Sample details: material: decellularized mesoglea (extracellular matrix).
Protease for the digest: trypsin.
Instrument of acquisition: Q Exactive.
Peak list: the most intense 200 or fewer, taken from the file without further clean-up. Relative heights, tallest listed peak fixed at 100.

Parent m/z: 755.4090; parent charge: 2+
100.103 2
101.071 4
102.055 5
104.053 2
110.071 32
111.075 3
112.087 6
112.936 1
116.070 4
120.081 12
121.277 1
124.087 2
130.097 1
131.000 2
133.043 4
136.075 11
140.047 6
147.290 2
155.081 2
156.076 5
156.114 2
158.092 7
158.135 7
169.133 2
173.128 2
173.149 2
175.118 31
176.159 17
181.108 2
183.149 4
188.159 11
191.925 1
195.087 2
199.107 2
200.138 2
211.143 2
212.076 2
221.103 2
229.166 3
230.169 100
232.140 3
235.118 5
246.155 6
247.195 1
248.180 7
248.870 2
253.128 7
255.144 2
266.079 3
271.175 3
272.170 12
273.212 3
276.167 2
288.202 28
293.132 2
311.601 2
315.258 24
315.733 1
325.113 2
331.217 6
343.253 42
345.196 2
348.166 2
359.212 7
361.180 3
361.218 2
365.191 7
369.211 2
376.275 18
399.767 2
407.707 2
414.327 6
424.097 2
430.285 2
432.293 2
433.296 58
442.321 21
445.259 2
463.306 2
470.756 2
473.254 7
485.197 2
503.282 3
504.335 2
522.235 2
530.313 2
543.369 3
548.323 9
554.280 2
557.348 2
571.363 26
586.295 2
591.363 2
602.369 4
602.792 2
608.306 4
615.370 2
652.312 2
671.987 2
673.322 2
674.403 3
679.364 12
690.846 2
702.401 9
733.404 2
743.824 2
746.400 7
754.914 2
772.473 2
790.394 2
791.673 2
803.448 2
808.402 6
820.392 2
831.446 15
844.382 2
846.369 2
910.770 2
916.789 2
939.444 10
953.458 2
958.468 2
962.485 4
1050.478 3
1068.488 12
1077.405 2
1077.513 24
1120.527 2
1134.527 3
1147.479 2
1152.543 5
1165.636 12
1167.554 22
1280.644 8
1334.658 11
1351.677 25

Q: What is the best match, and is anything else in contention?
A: (+229.16)-LVEMEMDGK(+229.16)
Certainty: almost certain

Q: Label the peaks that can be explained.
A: 102.055 (Imm-E) | 104.053 (Imm-M) | 230.169 (intact tag) | 315.258 (a1+) | 343.253 (b1+) | 376.275 (y1+) | 414.327 (a2+) | 433.296 (y2+) | 442.321 (b2+) | 530.313 (y3-H2O+) | 543.369 (a3+) | 548.323 (y3+) | 571.363 (b3+) | 679.364 (y4+) | 702.401 (b4+) | 746.400 (precursor-H2O++) | 790.394 (y5-H2O+) | 803.448 (a5+) | 808.402 (y5+) | 831.446 (b5+) | 939.444 (y6+) | 962.485 (b6+) | 1050.478 (y7-H2O+) | 1068.488 (y7+) | 1077.513 (b7+) | 1134.527 (b8+) | 1167.554 (y8+)

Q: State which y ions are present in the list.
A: y1, y2, y3, y4, y5, y6, y7 and y8.

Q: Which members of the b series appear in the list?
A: b1, b2, b3, b4, b5, b6, b7 and b8.